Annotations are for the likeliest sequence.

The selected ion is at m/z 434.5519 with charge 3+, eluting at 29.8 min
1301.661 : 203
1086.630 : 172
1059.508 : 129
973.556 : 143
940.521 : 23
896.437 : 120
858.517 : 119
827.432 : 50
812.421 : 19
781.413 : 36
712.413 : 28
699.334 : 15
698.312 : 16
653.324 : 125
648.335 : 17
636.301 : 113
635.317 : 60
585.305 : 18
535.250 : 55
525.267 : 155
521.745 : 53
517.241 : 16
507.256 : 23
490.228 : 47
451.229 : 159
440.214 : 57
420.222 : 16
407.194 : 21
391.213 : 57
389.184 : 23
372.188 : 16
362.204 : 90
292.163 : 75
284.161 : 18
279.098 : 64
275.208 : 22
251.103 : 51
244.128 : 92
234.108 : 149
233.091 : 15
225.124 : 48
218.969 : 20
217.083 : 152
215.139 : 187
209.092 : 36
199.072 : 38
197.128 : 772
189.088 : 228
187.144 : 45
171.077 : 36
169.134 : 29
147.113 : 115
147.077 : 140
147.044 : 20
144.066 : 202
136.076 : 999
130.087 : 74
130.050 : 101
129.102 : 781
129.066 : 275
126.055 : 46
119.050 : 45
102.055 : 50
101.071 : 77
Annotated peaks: {"y1 +Q": 147.077, "y2 +S": 234.108, "y3 +K": 362.204, "y4 +Y": 525.267, "y5 +Q": 653.324, "y6 +K": 781.413, "y6 2+": 391.213, "y7 +D": 896.437, "y8 +Y": 1059.508, "y1-H2O": 129.066, "y1-NH3": 130.050, "y2-NH3": 217.083, "y4-H2O": 507.256, "y5-H2O": 635.317, "y5-NH3": 636.301, "y7-NH3 2+": 440.214, "y8-NH3 2+": 521.745, "b2-H2O": 225.124, "a1": 102.055, "a2": 215.139, "DKQ internal": 372.188, "YDK internal": 407.194, "KQY internal": 420.222, "YDKQ internal": 535.250, "Q immonium": 101.071, "Y immonium": 136.076}
Leading candidate: EIYDKQYKSQ 99%
Modified residues: none | Elemental formula: C58H88N14O20 | Precursor error: +3.0 ppm | Intensity explained: 46% | Cleavages seen: 8 of 9 | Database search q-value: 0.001 | Protein match: Isocitrate dehydrogenase [NADP] cytoplasmic (IDH1, O75874) | Location: 229-238 | Residues whose order the peaks leave open: E1-I2

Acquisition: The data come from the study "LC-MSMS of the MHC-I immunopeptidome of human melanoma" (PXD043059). Sample source (organism): Homo sapiens. The sample: extract: MHC class I immunoprecipitated peptides. Undigested sample; no protease applied. Analysis was carried out on orbitrap.